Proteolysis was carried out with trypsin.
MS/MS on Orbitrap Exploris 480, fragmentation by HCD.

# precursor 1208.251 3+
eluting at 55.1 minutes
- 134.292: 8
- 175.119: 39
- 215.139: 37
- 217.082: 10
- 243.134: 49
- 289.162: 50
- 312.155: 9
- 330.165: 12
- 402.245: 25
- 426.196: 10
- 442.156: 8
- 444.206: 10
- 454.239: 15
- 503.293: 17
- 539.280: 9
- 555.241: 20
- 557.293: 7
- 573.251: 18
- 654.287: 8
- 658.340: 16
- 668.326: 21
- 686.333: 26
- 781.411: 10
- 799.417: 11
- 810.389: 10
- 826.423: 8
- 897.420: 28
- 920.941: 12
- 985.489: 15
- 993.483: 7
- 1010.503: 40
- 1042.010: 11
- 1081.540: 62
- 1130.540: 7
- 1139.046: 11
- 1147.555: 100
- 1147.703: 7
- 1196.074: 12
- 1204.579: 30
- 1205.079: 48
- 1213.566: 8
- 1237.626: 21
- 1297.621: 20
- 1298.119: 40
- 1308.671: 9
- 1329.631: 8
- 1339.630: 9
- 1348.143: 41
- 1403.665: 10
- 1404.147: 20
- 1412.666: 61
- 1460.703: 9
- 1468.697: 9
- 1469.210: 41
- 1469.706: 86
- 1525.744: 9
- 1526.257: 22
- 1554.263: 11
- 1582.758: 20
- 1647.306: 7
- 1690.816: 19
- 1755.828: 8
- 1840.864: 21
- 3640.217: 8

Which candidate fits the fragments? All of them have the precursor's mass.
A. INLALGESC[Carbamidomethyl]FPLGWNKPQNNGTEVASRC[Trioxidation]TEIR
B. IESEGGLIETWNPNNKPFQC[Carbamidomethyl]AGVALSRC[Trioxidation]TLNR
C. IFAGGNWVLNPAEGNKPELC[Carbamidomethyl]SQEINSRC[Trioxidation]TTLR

IESEGGLIETWNPNNKPFQC[Carbamidomethyl]AGVALSRC[Trioxidation]TLNR, candidate B.

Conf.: fairly confident, 90%
Matched peaks:
175.119 y1
289.162 y2
402.245 y3
503.293 y4
654.287 y5
810.389 y6
897.420 y7
1010.503 y8
1081.540 y9
1237.626 y11
1308.671 y12
1468.697 y13
1840.864 y16
920.941 y16^2
1042.010 y18^2
1147.555 y20^2
1204.579 y21^2
1297.621 y22^2
1348.143 y23^2
1412.666 y24^2
1469.210 y25^2
1525.744 y26^2
1554.263 y27^2
1582.758 y28^2
1690.816 y30^2
243.134 b2
330.165 b3
573.251 b6
686.333 b7
799.417 b8
1329.631 b12
993.483 y8-NH3
1139.046 y20-NH3^2
1196.074 y21-NH3^2
1339.630 y23-NH3^2
1403.665 y24-H2O^2
1404.147 y24-NH3^2
1460.703 y25-NH3^2
312.155 b3-H2O
555.241 b6-H2O
668.326 b7-H2O
781.411 b8-H2O
1213.566 b22-NH3^2
1298.119 b24-H2O^2
215.139 a2
658.340 a7
217.082 internal-ES
454.239 internal-PNNK
1205.079 y21^2 isotope
1469.706 y25^2 isotope
1526.257 y26^2 isotope